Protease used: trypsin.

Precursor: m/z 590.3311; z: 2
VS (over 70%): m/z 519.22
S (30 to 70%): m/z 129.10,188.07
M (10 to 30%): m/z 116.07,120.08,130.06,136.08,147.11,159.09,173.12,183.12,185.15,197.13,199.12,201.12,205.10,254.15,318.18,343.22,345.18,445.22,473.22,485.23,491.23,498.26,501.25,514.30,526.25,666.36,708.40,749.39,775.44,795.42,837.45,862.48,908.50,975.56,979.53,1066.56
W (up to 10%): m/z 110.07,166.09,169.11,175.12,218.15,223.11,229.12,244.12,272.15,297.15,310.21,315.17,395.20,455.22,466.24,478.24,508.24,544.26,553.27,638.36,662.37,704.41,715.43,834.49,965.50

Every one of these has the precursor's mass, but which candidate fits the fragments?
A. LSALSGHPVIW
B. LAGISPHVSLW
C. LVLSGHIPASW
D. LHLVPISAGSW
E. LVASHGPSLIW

A, namely LSALSGHPVIW. Per candidate, the matched b and y ions number 11 for A, 7 for B, 3 for C, 3 for D and 7 for E.

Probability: 99%
Assigned peaks:
110.07 → immonium H
159.09 → immonium W
201.12 → b(2)
205.10 → y(1)
254.15 → b(3)-H2O
310.21 → int(PVI)
318.18 → y(2)
395.20 → int(LSGH)
514.30 → y(4)
638.36 → a(7)
666.36 → b(7)
795.42 → y(7)
834.49 → a(9)
862.48 → b(9)
908.50 → y(8)
975.56 → b(10)
979.53 → y(9)
1066.56 → y(10)